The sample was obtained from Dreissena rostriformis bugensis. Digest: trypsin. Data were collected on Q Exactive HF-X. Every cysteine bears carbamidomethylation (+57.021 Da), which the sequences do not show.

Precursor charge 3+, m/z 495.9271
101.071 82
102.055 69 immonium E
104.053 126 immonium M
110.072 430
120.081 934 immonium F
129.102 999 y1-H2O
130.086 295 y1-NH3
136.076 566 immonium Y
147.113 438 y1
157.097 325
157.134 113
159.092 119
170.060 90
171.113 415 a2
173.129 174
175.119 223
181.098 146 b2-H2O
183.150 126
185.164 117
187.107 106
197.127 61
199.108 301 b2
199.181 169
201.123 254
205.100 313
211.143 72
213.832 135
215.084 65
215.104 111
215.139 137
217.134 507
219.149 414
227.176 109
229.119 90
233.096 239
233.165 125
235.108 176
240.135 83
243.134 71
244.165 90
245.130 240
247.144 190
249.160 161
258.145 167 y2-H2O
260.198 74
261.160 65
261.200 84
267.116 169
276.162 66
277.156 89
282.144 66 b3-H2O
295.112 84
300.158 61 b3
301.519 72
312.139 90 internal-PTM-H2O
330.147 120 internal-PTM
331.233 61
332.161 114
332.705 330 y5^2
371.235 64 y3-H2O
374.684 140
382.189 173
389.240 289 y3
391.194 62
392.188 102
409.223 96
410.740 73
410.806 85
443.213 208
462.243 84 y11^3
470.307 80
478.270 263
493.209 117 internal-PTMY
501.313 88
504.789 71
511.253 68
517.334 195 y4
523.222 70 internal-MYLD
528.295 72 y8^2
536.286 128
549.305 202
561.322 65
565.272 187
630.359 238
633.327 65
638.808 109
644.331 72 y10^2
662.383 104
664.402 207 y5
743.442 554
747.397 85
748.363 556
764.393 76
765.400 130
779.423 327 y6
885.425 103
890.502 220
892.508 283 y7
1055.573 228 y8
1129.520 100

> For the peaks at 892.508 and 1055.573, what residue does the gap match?
Gap of 163.065 observed, consistent with residue mass 163.063 for tyrosine (Y).

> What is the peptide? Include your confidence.
TPTMYLDFKLEK 0.99